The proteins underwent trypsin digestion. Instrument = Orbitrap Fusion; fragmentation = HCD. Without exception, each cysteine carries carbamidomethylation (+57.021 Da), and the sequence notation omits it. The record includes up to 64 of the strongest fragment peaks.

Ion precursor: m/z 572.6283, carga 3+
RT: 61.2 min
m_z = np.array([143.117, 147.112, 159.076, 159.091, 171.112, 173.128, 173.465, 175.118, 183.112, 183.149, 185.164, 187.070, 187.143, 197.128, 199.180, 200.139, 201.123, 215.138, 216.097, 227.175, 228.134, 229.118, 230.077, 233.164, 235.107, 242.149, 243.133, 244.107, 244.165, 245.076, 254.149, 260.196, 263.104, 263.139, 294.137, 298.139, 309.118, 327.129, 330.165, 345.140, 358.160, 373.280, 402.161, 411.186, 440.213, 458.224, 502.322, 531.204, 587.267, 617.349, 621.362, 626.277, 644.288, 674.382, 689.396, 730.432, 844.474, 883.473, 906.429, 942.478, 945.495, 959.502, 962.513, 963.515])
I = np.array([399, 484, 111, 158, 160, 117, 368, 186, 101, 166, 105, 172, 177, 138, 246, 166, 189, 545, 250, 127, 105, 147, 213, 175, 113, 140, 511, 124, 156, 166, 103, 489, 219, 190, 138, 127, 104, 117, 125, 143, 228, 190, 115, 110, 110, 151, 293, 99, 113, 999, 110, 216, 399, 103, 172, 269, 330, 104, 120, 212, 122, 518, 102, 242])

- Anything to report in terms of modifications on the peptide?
  None to report.

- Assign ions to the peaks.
  147.11 = y1 +K, 260.20 = y2 +L, 373.28 = y3 +I, 187.14 = y3^2, 502.32 = y4 +E, 617.35 = y5 +D, 730.43 = y6 +I, 844.47 = y7 +N, 959.50 = y8 +D, 243.13 = b2 +IE, 330.17 = b3 +S, 458.22 = b4 +Q, 587.27 = b5 +E, 644.29 = b6 +G, 942.48 = y8-NH3, 440.21 = b4-H2O, 626.28 = b6-H2O, 215.14 = a2, 143.12 = GI-CO internal, 159.08 = EG-CO internal, 171.11 = GI internal, 187.07 = EG internal, 199.18 = IL-CO internal, 200.14 = NI-CO internal, 201.12 = ID-CO internal, 216.10 = SQ internal, 227.18 = IL internal, 228.13 = NI internal, 229.12 = ID internal, 230.08 = DN internal, 245.08 = DE internal, 327.13 = ESQ-H2O internal, 345.14 = ESQ internal, 358.16 = IDE internal, 402.16 = SQEG internal

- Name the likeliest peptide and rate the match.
  IESQEGIDNIDEILK
Estimated confidence: 99%
Not ruled out: none

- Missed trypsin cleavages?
  Missed sites: 0.